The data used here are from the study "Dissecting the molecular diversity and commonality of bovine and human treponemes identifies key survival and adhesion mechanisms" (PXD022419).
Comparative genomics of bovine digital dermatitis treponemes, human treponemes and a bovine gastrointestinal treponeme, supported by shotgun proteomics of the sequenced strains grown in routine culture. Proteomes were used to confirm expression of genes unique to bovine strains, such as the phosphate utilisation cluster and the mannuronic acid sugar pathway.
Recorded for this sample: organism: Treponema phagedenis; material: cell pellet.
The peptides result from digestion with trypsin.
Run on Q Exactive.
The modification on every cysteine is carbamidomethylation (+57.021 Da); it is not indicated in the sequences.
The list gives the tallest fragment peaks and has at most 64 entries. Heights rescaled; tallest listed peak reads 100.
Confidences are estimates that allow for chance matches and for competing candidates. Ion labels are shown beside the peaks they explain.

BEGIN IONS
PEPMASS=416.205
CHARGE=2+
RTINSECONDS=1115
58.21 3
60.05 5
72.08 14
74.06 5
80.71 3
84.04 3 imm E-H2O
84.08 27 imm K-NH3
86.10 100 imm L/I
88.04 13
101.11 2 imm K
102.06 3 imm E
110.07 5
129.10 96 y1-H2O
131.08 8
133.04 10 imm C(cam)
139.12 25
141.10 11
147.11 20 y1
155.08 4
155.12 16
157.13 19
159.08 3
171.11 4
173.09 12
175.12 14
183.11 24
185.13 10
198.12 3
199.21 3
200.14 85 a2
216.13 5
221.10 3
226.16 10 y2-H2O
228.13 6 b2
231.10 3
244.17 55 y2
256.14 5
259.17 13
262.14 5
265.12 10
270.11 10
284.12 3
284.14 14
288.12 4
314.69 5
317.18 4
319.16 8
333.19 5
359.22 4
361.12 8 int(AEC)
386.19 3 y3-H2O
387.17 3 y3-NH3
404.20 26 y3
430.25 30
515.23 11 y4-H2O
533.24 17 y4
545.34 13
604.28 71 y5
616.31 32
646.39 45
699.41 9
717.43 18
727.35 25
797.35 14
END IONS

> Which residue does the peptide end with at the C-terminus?
Lysine [K].

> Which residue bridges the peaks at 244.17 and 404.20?
Peak-to-peak difference 160.03; matches cysteine (C) with carbamidomethylation, residue mass 160.03.

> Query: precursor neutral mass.
830.395 Da, which is the difference m/z − 1.00728 multiplied by 2.

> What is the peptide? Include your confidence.
NIAECPK 99%

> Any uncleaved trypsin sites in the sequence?
No, none.